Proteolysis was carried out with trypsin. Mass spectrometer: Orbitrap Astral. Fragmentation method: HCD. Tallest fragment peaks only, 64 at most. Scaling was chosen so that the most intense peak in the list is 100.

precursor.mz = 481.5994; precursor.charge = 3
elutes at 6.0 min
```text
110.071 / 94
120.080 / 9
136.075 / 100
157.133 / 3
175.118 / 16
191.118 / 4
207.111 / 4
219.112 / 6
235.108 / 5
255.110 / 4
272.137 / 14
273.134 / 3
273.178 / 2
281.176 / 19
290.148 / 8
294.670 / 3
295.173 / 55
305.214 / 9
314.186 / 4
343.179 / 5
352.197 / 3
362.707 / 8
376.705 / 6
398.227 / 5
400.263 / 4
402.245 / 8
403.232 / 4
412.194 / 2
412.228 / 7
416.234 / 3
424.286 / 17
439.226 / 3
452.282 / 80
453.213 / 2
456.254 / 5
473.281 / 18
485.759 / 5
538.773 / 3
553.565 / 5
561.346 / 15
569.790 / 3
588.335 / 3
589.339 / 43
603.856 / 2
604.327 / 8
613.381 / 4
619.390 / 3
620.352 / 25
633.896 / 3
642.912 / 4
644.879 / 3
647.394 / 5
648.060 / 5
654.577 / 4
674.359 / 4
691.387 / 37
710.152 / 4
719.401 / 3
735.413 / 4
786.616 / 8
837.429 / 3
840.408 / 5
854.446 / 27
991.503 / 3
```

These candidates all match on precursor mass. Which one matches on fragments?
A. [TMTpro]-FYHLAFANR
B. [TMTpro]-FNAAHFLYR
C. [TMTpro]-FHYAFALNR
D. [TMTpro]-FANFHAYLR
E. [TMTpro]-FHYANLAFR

C fits best. Count the b and y ions that match: 5 for A, 3 for B, 13 for C, 3 for D and 10 for E.

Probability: 99%
Ions assigned:
110.071	H immonium
120.080	F immonium
136.075	Y immonium
175.118	y1
191.118	int. AF-CO
207.111	int. YA-CO
219.112	int. AF
235.108	int. YA
272.137	y2-NH3
290.148	int. AFA
295.173	b2++
305.214	tag ion
376.705	b3++
402.245	y3
403.232	int. AFAL
412.228	b4++
424.286	a1
452.282	b1
453.213	int. YAFA
456.254	y4-NH3
473.281	y4
485.759	b5++
561.346	a2
589.339	b2
620.352	y5
674.359	y6-NH3
691.387	y6
837.429	y7-NH3
854.446	y7
991.503	y8